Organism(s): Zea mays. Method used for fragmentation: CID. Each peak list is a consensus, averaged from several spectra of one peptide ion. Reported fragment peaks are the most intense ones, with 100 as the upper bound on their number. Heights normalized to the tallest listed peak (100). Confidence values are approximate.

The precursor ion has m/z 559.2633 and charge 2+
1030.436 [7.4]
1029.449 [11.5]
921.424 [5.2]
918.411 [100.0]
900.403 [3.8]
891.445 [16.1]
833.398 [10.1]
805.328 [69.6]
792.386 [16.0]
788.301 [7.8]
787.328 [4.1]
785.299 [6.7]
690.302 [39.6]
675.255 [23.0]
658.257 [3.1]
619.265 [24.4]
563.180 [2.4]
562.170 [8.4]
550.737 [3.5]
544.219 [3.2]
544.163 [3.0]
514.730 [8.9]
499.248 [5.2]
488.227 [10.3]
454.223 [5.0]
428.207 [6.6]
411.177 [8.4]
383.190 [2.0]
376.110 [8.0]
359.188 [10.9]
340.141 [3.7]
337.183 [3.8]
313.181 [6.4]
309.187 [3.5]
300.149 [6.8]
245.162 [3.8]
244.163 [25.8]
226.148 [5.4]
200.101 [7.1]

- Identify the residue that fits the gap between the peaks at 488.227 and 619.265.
  The residue matching the gap of 131.038 is methionine (M), residue mass 131.040.

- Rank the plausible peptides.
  {"AQLDAMEDPK": "99%"}

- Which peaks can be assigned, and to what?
  y2 244.163
y3 359.188
y4 488.227
y5 619.265
y6 690.302
y7 805.328
y8 918.411
b2 200.101
b3 313.181
b4 428.207
b5 499.248
y2-H2O 226.148
y7-H2O 787.328
y7-NH3 788.301
y8-H2O 900.403
y9-NH3 1029.449
y9-H2O 2+ 514.730
b4-NH3 411.177
parent-NH3 2+ 550.737
internal LDA 300.149
internal MED 376.110
y2 isotope 245.162
y9-NH3 isotope 1030.436

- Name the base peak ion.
  m/z 918.411 is y8: the last 8 residues (LDAMEDPK), charge 1+.

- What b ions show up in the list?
  b2, b3, b4 and b5.

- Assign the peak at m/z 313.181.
  For m/z 313.181, the assignment is b3: the first 3 residues (AQL), charge 1+.

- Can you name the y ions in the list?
  y2, y3, y4, y5, y6, y7 and y8.